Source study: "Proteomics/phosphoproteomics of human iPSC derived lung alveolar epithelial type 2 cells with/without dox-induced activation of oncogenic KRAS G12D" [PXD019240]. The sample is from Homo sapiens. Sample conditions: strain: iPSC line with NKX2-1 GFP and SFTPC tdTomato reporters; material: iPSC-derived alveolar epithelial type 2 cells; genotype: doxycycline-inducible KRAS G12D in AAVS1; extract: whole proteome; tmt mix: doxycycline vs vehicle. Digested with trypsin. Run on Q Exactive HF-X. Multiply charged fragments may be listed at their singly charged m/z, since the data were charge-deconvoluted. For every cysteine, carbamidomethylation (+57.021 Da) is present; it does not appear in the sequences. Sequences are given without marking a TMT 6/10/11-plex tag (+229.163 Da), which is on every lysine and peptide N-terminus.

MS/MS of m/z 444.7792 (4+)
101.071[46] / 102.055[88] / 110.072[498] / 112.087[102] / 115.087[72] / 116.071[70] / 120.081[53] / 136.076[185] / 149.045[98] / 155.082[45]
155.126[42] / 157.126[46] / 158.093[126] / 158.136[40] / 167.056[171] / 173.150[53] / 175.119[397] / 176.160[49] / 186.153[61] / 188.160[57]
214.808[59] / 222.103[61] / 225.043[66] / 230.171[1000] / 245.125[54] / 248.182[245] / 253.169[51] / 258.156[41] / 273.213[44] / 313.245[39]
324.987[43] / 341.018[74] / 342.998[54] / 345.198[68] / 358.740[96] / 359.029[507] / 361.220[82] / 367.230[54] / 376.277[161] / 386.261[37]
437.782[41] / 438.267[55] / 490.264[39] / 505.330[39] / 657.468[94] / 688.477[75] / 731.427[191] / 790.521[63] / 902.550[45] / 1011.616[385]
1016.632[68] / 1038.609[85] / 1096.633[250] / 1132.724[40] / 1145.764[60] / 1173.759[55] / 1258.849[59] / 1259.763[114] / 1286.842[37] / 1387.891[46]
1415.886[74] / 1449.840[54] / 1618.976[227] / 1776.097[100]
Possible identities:
1) DKNKLEVSR, probability 90%
Theoretical neutral mass: 1775.0874 Da | Matched intensity: 32% | Protein: Uncharacterized protein BRD3OS (BRD3OS, A0A1B0GUI7) | Residues: 65-73 | Protein's organism: Homo sapiens | Measured neutral mass: 1775.088 Da
Peak labels:
101.071[46] "none" / 102.055[88] "imm. E" / 110.072[498] "none" / 112.087[102] "imm. R-NH3" / 115.087[72] "none" / 116.071[70] "none" / 120.081[53] "none" / 136.076[185] "none" / 149.045[98] "none" / 155.082[45] "none"
155.126[42] "none" / 157.126[46] "none" / 158.093[126] "y1-NH3" / 158.136[40] "none" / 167.056[171] "none" / 173.150[53] "none" / 175.119[397] "y1" / 176.160[49] "none" / 186.153[61] "none" / 188.160[57] "none"
214.808[59] "none" / 222.103[61] "none" / 225.043[66] "none" / 230.171[1000] "whole tag" / 245.125[54] "y2-NH3" / 248.182[245] "none" / 253.169[51] "none" / 258.156[41] "none" / 273.213[44] "none" / 313.245[39] "none"
324.987[43] "none" / 341.018[74] "none" / 342.998[54] "none" / 345.198[68] "b1" / 358.740[96] "none" / 359.029[507] "none" / 361.220[82] "y3" / 367.230[54] "none" / 376.277[161] "none" / 386.261[37] "none"
437.782[41] "none" / 438.267[55] "none" / 490.264[39] "y4" / 505.330[39] "none" / 657.468[94] "none" / 688.477[75] "none" / 731.427[191] "none" / 790.521[63] "none" / 902.550[45] "none" / 1011.616[385] "none"
1016.632[68] "none" / 1038.609[85] "none" / 1096.633[250] "none" / 1132.724[40] "none" / 1145.764[60] "a4" / 1173.759[55] "b4" / 1258.849[59] "a5" / 1259.763[114] "none" / 1286.842[37] "b5" / 1387.891[46] "a6"
1415.886[74] "b6" / 1449.840[54] "none" / 1618.976[227] "none" / 1776.097[100] "precursor"